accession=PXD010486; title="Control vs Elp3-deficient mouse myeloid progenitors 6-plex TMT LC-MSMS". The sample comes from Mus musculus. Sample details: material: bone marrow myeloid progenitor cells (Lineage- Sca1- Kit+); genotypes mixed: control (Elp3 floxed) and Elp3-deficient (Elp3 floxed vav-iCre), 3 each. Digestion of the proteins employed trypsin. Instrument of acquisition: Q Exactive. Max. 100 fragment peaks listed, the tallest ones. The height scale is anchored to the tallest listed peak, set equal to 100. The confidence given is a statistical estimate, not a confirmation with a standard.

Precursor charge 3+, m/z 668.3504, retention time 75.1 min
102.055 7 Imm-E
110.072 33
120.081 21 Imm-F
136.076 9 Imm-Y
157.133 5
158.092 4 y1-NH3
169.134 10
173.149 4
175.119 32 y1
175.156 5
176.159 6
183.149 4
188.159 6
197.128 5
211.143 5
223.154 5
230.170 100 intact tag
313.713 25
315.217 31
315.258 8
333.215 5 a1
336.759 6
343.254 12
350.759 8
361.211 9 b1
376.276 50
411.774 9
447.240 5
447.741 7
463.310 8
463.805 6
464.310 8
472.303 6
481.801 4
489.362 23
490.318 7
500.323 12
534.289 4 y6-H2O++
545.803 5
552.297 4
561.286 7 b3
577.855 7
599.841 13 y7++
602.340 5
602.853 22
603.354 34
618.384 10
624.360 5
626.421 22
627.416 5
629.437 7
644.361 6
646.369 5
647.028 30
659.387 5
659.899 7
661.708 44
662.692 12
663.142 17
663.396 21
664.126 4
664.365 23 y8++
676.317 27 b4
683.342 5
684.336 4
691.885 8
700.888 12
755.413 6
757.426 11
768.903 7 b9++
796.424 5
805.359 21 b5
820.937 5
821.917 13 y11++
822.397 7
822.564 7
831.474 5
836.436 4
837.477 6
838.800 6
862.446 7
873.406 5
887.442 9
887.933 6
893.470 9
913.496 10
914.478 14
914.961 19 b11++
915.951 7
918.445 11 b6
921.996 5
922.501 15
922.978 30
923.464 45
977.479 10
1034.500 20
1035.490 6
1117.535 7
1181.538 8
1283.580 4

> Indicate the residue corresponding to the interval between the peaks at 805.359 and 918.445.
Gap 113.086: leucine or isoleucine (L/I), residue mass 113.084.

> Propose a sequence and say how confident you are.
(tmt)-MAEDELFNK(tmt)YER (prob. 0.98)

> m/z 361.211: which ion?
The peak at m/z 361.211 is b1: the first residue (M), charge 1+.

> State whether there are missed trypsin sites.
missed=1; after K9.

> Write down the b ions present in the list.
b1, b3, b4, b5, b6, b9 and b11.